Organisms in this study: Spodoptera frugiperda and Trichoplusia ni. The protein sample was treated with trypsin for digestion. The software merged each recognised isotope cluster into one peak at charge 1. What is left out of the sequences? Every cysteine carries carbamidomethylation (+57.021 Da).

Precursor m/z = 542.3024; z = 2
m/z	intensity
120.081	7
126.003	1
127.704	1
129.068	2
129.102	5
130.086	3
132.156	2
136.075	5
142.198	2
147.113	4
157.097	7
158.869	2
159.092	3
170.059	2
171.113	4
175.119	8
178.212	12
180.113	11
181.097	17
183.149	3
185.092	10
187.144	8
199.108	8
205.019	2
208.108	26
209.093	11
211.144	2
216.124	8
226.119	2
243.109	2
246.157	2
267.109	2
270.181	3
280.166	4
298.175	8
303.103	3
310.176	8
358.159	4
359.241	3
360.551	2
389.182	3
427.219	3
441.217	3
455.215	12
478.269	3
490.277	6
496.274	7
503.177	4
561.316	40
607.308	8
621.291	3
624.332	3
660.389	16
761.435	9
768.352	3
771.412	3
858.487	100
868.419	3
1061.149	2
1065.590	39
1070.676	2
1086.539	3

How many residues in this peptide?
The peptide has 10 residues.

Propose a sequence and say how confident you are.
QPPTVAMLAR [0.99]

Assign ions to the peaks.
mz,ion
171.113,internal-VA
175.119,y1+
181.097,internal-PT-H2O
199.108,internal-PT
208.108,b2-H2O+
209.093,b2-NH3+
226.119,b2+
246.157,y2+
280.166,internal-PTV-H2O
298.175,internal-PTV
359.241,y3+
478.269,y9++
490.277,y4+
561.316,y5+
660.389,y6+
761.435,y7+
858.487,y8+

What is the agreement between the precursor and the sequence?
Using the theoretical m/z of 542.3026, one obtains an error of -0.4 ppm.

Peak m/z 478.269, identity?
m/z 478.269 is identified as y9++, representing the last 9 residues (PPTVAMLAR), charge 2+.